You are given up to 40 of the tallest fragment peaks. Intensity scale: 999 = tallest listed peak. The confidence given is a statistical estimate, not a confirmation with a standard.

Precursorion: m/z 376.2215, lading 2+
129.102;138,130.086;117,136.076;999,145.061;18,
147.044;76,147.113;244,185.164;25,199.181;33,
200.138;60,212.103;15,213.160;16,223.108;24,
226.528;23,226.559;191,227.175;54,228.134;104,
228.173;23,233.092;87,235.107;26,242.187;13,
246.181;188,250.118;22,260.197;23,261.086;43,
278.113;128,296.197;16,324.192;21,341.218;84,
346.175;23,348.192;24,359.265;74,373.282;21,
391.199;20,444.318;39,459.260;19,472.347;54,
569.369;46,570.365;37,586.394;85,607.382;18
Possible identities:
1) GSYALLK (high, 98%)
Mods: none
Chemical formula: C35H58N8O10
Calculated mass: 750.4276 Da
Organism: Fervidobacterium pennivorans
Neutral mass: 750.428 Da
Order not fixed by the main ion series: G1-S2
Fragment assignments:
mz,ion
129.102,y1-H2O
130.086,y1-NH3
136.076,immonium Y
145.061,b2
147.113,y1
199.181,int(LL-CO)
227.175,int(LL)
235.107,int(YA)
242.187,y2-H2O
260.197,y2
348.192,int(YAL)
373.282,y3
444.318,y4
607.382,y5

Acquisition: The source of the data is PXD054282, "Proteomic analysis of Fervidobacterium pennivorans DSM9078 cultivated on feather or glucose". Sample source (organism): Fervidobacterium pennivorans DSM 9078. The sample: strain: DSM 9078; genome: CP003260. Digestion protease: trypsin. Data were collected on Orbitrap Exploris 480.